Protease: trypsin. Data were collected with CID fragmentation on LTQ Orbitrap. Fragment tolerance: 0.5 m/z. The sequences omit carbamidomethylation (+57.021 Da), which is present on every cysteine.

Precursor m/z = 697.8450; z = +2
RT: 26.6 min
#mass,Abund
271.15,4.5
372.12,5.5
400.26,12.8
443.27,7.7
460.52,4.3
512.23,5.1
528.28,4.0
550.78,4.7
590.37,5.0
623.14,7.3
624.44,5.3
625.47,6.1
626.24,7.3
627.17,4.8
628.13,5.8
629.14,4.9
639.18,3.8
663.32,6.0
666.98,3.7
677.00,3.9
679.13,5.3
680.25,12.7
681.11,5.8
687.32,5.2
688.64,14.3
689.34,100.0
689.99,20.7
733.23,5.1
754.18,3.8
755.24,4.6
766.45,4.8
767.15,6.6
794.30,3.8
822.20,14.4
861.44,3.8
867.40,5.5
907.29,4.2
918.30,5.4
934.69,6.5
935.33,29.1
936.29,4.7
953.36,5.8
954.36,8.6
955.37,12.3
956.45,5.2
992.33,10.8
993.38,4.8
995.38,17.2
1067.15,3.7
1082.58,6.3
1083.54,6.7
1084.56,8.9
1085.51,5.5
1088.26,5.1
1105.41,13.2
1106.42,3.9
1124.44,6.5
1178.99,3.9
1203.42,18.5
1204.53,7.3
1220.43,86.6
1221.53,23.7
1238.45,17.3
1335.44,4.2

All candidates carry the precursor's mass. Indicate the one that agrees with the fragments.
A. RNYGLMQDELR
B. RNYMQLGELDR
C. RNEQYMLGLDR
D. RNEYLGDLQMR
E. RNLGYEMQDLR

Option C. Matching the b and y ions to the spectrum gives 4 for A, 6 for B, 13 for C, 7 for D and 7 for E.

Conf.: 0.99
Matched peaks:
* 271.15 = b2
* 372.12 = a3
* 400.26 = b3
* 528.28 = b4
* 687.32 = y6-NH3
* 688.64 = parent-H2O^2
* 822.20 = b6
* 867.40 = y7
* 907.29 = a7
* 918.30 = b7-NH3
* 935.33 = b7
* 936.29 = b7 iso1
* 992.33 = b8
* 993.38 = b8 iso1
* 995.38 = y8
* 1105.41 = b9
* 1124.44 = y9
* 1203.42 = b10-NH3
* 1204.53 = b10-NH3 iso1
* 1220.43 = b10
* 1221.53 = b10 iso1
* 1238.45 = y10